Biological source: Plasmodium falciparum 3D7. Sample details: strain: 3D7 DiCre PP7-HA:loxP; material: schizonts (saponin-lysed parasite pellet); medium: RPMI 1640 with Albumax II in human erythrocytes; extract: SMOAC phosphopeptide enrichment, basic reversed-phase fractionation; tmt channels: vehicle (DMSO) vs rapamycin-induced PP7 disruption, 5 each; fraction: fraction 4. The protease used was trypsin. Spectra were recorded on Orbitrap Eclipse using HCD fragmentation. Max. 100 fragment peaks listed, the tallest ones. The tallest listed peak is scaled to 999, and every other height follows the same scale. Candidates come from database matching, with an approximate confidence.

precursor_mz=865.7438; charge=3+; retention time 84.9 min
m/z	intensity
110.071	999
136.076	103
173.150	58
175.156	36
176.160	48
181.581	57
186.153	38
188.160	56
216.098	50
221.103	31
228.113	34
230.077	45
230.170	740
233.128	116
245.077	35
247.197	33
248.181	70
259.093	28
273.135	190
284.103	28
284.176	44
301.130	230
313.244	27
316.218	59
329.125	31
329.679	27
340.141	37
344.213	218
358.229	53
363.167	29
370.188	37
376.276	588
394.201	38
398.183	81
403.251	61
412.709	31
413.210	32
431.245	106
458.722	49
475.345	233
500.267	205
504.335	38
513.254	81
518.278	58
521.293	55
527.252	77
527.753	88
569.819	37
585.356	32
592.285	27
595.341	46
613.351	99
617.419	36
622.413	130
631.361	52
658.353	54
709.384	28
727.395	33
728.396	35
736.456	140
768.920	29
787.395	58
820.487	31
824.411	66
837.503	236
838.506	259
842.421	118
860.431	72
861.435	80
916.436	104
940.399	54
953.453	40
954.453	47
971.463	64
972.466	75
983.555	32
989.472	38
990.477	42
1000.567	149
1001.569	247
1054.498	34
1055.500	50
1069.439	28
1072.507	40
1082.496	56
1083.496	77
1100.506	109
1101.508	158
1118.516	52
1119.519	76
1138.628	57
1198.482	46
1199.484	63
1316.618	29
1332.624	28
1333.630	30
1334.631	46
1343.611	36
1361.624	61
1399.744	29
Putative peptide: (tmt)-NSS(ph)INDEEPYHYTNFVK(tmt)
Probability correct: 0.55
Next best: (tmt)-NSSINDEEPY(ph)HYTNFVK(tmt) (prob. 0.40)
Source protein: Uncharacterized protein (PF3D7_0822900, Q8IB63)
Organism: Plasmodium falciparum
Observed mass: 2594.210 Da
Peak assignments for the first candidate: immonium H at 110.071, immonium Y at 136.076, int(TN) at 216.098, int(ND) at 230.077, cleaved tag at 230.170, int(DE) at 245.077, int(EE) at 259.093, int(YH-CO) at 273.135, int(YH) at 301.130, a1 at 316.218, b1 at 344.213, int(TNF) at 363.167, y1 at 376.276, int(PYH) at 398.183, a2 at 403.251, b2 at 431.245, y2 at 475.345, b3-H3PO4 at 500.267, b4-H3PO4 at 613.351, y3 at 622.413, b5-H3PO4 at 727.395, y4 at 736.456, y5 at 837.503, b6-H3PO4 at 842.421, b6 at 940.399, b7-H3PO4 at 971.463, b7-H3PO4 isotope at 972.466, y6 at 1000.567, b7 at 1069.439, b8-H3PO4 at 1100.506, b8 at 1198.482, b8 isotope at 1199.484